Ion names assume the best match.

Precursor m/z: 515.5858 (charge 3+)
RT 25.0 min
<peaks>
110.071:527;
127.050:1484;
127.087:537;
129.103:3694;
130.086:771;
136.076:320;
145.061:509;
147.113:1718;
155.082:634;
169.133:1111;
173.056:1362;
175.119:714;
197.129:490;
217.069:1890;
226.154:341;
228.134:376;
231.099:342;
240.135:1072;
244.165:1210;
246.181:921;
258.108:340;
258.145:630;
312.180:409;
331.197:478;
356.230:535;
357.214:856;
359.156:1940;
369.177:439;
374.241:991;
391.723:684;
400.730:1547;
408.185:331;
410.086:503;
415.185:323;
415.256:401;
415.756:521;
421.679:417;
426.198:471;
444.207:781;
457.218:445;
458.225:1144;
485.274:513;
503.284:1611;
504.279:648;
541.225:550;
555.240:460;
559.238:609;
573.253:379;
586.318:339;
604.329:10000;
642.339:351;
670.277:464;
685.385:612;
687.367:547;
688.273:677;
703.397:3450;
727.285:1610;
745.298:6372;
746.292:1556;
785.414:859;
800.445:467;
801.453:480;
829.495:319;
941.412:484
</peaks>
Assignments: 147.113 is y1, 246.181 is y2, 374.241 is y3, 503.284 is y4, 604.329 is y5, 703.397 is y6, 800.445 is y7, 400.730 is y7++, 173.056 is b2, 559.238 is b5, 688.273 is b6, 745.298 is b7, 421.679 is b8++, 941.412 is b9, 129.103 is y1-H2O, 130.086 is y1-NH3, 356.230 is y3-H2O, 357.214 is y3-NH3, 485.274 is y4-H2O, 586.318 is y5-H2O, 685.385 is y6-H2O, 391.723 is y7-H2O++, 541.225 is b5-H2O, 670.277 is b6-H2O, 727.285 is b7-H2O, 145.061 is a2, 127.087 is int. GP-CO, 155.082 is int. GP, 169.133 is int. PV-CO, 197.129 is int. PV, 228.134 is int. QV, 231.099 is int. TE, 240.135 is int. EK-H2O, 258.108 is int. EQ, 258.145 is int. EK, 359.156 is int. TEQ, 444.207 is int. KEEG, 458.225 is int. VTEQ, 801.453 is y7 isotope
Likeliest peptide: GDEKEEGPVTEQVK (prob. 99%)
Formula: C64H105N17O27
Theoretical neutral mass: 1543.7366 Da
Precursor error: -0.7 ppm
Intensity explained: 76%
Bond coverage: 10 of 13
Species: Mus musculus
Measured neutral mass: 1543.736 Da
Order taken from the database: G1-D2, E3-E5

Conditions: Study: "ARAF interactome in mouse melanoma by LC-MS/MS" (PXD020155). The sample is from Mus musculus. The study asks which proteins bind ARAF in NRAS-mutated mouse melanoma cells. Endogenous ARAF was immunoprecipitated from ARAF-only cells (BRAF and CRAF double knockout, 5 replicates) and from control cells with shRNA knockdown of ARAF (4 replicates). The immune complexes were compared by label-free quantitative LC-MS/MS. Protease used: trypsin. The spectra come from Q Exactive HF-X, and fragmentation was by HCD.